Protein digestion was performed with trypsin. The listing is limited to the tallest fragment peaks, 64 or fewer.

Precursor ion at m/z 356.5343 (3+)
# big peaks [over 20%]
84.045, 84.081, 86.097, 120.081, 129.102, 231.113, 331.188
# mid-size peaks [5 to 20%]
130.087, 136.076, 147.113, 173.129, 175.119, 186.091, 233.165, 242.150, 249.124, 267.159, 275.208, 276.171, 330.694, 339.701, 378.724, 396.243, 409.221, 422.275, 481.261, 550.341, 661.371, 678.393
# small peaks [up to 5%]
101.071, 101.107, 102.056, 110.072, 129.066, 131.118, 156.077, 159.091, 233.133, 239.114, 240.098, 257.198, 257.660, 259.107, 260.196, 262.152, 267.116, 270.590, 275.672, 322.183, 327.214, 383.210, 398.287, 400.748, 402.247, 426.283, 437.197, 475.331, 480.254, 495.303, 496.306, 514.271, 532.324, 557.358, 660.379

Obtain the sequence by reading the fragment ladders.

The precursor ion (m/z 356.5343, charge 3+) has a neutral mass of 1066.581 Da.

For the y series, read from the C-terminus and start from water plus a proton (19.018):
y1 147.113: +128.095 = K
y2 275.208: +128.095 = K
y3 422.275: +147.067 = F
y4 550.341: +128.066 = Q
y5 678.393: +128.052 = Q
MH+ - last y ion: 389.20 = residues left unassigned

Putting the steps together: (389.20 Da)QQFKK. This is not a full sequence.

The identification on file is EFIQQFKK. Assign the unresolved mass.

The gap of 389.20 is EFI, calculated 389.195.
Calculated mass 1066.581 Da; observed 1066.581 Da.

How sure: high, 99%
Peak labels:
147.11,y1
275.21,y2
422.28,y3
550.34,y4
275.67,y4++
678.39,y5
339.70,y5++
396.24,y6++
129.10,y1-H2O
130.09,y1-NH3
257.20,y2-H2O
532.32,y4-H2O
267.16,y4-NH3++
661.37,y5-NH3
331.19,y5-NH3++
259.11,b2-H2O
102.06,a1
249.12,a2
242.15,internal IQ
276.17,internal FK
84.05,imm. E-H2O
84.08,imm. K-NH3
86.10,imm. L/I
101.07,imm. Q
101.11,imm. K
120.08,imm. F
Further peaks fit a co-eluting peptide: RLGVSAAFSR, charge 3, m/z 355.21; its peaks: y1 175.12, y2 262.15, b3 327.21, y3 409.22, b4 426.28, y4 480.25